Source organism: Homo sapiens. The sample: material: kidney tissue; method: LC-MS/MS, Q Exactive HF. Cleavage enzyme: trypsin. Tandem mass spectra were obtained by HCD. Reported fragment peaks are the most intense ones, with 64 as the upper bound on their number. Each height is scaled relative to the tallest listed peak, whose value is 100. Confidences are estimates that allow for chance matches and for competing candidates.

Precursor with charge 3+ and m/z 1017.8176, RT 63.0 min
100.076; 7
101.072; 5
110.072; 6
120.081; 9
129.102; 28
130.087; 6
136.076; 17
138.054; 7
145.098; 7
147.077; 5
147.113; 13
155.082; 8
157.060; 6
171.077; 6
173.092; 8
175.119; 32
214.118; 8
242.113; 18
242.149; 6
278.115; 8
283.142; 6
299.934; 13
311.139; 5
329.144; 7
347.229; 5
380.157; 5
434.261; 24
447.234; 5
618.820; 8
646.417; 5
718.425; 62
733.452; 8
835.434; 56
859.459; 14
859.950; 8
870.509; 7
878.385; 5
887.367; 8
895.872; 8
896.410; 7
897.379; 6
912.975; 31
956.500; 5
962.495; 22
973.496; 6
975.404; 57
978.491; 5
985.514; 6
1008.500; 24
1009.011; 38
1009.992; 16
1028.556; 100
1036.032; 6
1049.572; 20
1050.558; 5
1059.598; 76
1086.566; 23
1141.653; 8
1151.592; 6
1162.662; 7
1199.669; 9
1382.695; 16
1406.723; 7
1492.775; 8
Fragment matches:
y1 147.11
y3 347.23
y4 434.26
y6 646.42
y7 733.45
y8 870.51
y11 1141.65
y18++ 912.98
y19++ 962.50
y20++ 1036.03
y21++ 1086.57
b2 173.09
y1-H2O 129.10
y1-NH3 130.09
b2-H2O 155.08
b3-H2O 242.11
b4-H2O 329.14
a2 145.10
imm(H) 110.07
imm(F) 120.08
Likeliest peptide: ATSSSDNSETFVGNSSSNHSALHSLVSSLK with an M+1 precursor
Chance of being right: 90%
Modified residues: none
Molecular formula: C125H200N38O51
Source protein: Rho GTPase-activating protein 24 (ARHGAP24, Q8N264)
Observed mass: 3050.431 Da (M+1 peak)
Order not fixed by the main ion series: A1-T2, S3-E9, G13-H19, S20-L22, L25-V26, S28-L29